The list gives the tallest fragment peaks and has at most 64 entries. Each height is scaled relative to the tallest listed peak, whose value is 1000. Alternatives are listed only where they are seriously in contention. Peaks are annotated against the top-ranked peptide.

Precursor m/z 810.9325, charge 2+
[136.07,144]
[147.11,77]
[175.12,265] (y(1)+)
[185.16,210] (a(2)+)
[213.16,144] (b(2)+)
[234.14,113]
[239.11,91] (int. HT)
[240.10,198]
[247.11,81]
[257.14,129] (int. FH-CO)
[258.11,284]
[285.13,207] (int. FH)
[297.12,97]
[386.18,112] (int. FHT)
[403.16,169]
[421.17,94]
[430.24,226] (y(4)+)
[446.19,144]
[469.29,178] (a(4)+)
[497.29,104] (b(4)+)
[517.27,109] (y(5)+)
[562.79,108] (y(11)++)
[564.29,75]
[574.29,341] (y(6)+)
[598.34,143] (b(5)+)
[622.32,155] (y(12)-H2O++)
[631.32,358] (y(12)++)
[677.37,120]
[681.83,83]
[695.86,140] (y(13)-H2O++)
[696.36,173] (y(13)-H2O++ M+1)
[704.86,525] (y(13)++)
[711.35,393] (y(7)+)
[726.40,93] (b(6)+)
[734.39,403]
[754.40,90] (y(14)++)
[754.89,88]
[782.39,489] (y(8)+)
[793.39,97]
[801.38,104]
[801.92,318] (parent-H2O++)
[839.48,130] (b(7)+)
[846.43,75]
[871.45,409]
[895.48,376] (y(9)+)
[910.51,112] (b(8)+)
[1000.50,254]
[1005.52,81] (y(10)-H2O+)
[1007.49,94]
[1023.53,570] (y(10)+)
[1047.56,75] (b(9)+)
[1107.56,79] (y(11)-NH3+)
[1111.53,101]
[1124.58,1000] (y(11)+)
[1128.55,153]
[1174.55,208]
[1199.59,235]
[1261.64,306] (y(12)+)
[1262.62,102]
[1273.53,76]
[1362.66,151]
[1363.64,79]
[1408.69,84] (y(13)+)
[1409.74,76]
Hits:
1. LVFHTQLAHGSPTGR (very high, 99%)
Formula: C72H113N23O20
Precursor mass error: -1.7 ppm
Bonds covered: 12 of 14
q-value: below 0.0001
Observed mass: 1619.850 Da
Order taken from the database: P12-G14
Probably mixed in: EQYAQEHGLNFQR (2+), giving b(2)+ 258.11, b(3)+ 421.17, y(4)+ 564.29, y(5)+ 677.37, y(6)+ 734.39, y(7)+ 871.45, y(8)+ 1000.50, y(9)+ 1128.55, y(10)+ 1199.59

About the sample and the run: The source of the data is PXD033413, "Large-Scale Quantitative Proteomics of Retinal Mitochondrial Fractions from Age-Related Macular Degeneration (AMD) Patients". The sample was taken from Homo sapiens. Sample details: material: retinal pigment epithelium, organelle-enriched fraction; clinical group: early AMD (Minnesota Grading System stage 2). The enzyme used for digestion was trypsin. Instrument = Orbitrap Fusion Lumos.